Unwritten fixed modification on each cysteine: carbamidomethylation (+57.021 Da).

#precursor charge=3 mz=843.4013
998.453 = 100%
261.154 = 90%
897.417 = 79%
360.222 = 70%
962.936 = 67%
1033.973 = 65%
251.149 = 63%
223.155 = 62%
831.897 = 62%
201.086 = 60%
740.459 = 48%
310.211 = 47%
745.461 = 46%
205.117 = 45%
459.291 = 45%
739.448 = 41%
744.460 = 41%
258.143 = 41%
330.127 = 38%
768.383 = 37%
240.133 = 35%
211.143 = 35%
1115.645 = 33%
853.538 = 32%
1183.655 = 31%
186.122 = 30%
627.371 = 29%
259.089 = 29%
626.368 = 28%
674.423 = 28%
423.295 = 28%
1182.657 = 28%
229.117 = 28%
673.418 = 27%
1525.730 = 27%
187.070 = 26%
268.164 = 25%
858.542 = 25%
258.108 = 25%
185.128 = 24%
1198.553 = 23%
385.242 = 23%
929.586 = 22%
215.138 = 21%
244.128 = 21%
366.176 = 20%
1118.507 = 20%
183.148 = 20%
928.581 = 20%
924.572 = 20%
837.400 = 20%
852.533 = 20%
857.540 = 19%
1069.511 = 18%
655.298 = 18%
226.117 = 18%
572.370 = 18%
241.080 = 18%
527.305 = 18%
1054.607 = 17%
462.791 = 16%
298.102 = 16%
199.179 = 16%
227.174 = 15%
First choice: HIDTSTLSVDEVVEHMMAAVSAVS (high)
Modifications: none
Formula: C106H174N28O39S2
Monoisotopic mass: 2527.1934 Da
Precursor error: -4.5 ppm
Matched intensity: 34%
Cleavages seen: 14 of 23
Source protein: Cytidylate kinase (cmk, A0A0K2G758)
Taxon: Nitrospira moscoviensis
Observed mass: 2527.182 Da
Order not shown by the fragments: H1-I2, T4-T6, V9-D10, V12-E14, V20-A22, V23-S24
Annotation: 205.117 [y2], 223.155 [a2], 251.149 [b2], 258.143 [y3-H2O], 366.176 [b3], 655.298 [b6], 768.383 [b7], 831.897 [b15 2+], 837.400 [y16 2+], 897.417 [b16 2+], 962.936 [b17 2+], 998.453 [b18 2+], 1033.973 [b19 2+], 1069.511 [b10], 1198.553 [b11], 1525.730 [b14]
Further peaks fit a co-eluting peptide: MGKPLVIIAEEVEGEALATLVVNK, charge 3, m/z 841.80; its peaks: 261.154 [y2], 360.222 [y3], 459.291 [y4], 572.370 [y5], 626.368 [b6], 673.418 [y6], 739.448 [b7], 744.460 [y7], 852.533 [b8], 857.540 [y8], 928.581 [y9]

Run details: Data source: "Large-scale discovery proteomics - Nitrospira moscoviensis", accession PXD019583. The sample material stems from Nitrospira moscoviensis. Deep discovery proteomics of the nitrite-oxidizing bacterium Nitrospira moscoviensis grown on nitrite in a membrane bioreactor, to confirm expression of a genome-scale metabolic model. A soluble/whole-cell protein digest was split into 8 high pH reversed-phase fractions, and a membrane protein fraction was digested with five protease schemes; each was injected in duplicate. Proteins were subjected to digestion with trypsin. Data were collected on Q Exactive.